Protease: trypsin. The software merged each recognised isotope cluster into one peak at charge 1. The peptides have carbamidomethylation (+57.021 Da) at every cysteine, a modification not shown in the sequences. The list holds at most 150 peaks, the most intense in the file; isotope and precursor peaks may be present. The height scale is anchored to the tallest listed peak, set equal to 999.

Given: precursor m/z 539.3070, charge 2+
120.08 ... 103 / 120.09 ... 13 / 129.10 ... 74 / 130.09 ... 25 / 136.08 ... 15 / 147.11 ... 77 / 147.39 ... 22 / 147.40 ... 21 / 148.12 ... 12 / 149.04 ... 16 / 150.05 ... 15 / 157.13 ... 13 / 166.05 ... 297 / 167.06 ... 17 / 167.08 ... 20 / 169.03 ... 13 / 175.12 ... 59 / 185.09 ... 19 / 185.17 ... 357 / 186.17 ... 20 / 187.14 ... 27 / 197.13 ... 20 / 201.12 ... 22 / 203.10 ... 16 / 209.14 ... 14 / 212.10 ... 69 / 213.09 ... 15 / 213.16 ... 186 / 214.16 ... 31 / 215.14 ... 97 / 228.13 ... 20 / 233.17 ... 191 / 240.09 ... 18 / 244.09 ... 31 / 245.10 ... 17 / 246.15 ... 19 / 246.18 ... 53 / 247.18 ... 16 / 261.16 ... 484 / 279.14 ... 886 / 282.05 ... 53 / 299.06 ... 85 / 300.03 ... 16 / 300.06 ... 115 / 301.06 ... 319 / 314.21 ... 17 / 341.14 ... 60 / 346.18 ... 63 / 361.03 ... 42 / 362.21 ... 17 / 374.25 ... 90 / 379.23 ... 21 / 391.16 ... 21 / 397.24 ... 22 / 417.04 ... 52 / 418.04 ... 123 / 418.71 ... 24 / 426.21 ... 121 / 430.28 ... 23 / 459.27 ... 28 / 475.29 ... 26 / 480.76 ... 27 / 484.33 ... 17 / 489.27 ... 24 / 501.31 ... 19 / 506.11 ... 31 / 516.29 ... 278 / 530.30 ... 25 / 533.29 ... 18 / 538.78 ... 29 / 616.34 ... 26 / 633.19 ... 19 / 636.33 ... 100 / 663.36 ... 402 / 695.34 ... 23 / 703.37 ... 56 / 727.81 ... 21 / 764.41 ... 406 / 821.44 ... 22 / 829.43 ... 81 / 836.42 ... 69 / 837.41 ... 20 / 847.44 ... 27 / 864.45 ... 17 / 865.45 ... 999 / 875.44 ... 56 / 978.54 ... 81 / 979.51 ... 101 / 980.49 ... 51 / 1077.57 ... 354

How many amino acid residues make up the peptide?
A total of 10 residues.

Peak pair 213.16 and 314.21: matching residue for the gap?
The difference is 101.05, which corresponds to threonine (T), residue mass 101.05.

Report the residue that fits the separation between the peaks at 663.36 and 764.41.
Delta = 101.05; match: threonine (T) (residue mass 101.05).

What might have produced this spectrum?
1) VLTTFGLGNR (almost certain, 99%)

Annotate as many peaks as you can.
120.08 = F immonium, 175.12 = y1, 185.17 = a2, 186.17 = a2 iso1, 213.16 = b2, 228.13 = internal GLG, 314.21 = b3, 346.18 = y3, 397.24 = b4-H2O, 459.27 = y4, 480.76 = y9-H2O++, 516.29 = y5, 530.30 = parent-H2O++, 663.36 = y6, 764.41 = y7, 847.44 = y8-H2O, 865.45 = y8, 978.54 = y9